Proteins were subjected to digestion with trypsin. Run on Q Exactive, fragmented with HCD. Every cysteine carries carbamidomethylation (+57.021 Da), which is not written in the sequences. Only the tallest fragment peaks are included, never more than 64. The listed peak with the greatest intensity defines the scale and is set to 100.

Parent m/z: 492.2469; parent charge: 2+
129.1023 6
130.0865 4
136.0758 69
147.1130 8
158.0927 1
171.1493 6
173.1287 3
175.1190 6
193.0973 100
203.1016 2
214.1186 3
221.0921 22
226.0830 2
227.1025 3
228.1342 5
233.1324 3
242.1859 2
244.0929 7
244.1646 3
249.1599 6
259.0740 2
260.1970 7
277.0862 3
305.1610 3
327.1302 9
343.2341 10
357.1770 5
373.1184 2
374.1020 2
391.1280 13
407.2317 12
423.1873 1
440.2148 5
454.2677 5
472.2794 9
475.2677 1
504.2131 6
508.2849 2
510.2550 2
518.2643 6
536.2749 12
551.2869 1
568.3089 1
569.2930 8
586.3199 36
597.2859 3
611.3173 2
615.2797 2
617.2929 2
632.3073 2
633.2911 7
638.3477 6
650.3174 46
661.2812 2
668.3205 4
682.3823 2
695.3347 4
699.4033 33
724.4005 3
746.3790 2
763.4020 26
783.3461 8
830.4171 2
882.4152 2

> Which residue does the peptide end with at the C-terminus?
Lysine, symbol K.

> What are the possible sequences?
GYINEM(+15.99)LK
Posterior probability: 99%

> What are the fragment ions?
a(2) at 193.0973, imm Y at 136.0758, y(5) at 650.3174, y(5)-CH4SO at 586.3199, y(6)-CH4SO at 699.4033, y(6) at 763.4020, b(2) at 221.0921, internal-NEM(+15.99) at 391.1280, y(4) at 536.2749, y(3) at 407.2317, y(3)-CH4SO at 343.2341, y(4)-CH4SO at 472.2794, y(1) at 147.1130, y(2) at 260.1970, internal-NE at 244.0929, y(5)-NH3 at 633.2911, y(1)-H2O at 129.1023, internal-INEM(+15.99) at 504.2131, y(4)-H2O at 518.2643, internal-INE at 357.1770, internal-IN at 228.1342, y(1)-NH3 at 130.0865, internal-EM(+15.99) at 277.0862, internal-EM(+15.99)-H2O at 259.0740, internal-NE-H2O at 226.0830, internal-NEM(+15.99)-H2O at 373.1184, y(5)-H2O at 632.3073, y(6)-NH3 at 746.3790, y(2)-H2O at 242.1859